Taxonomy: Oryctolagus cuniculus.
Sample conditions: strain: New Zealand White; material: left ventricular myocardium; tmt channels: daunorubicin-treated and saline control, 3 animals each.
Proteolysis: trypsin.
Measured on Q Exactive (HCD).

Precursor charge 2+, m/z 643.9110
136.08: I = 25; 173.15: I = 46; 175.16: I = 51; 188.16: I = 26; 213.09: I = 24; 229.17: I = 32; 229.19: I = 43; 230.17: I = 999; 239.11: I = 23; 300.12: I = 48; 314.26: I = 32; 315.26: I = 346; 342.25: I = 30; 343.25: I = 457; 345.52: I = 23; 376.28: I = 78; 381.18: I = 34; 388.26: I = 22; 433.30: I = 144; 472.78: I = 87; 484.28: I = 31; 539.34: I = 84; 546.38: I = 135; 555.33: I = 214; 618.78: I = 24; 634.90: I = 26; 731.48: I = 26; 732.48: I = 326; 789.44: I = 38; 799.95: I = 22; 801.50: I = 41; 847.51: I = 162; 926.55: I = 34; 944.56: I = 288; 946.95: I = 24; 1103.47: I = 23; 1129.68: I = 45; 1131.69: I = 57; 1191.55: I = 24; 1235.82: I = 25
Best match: [TMT6plex]-LPN[Deamidated]SVLGK[TMT6plex] (firm, 99%)
Elemental formula: C53[13C]8H105N11[15N]2O16 | Precursor error: +4.9 ppm | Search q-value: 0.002 | Neutral mass: 1285.807 Da
Ions assigned: 230.17 tag ion, 343.25 b1, 315.26 a1, 732.48 y5, 944.56 y7, 555.33 b3, 847.51 y6, 433.30 y2, 546.38 y3, 472.78 y7^2, 376.28 y1, 300.12 int(PN[Deamidated]S), 926.55 y7-18, 634.90 prec-18^2, 213.09 int(PN[Deamidated])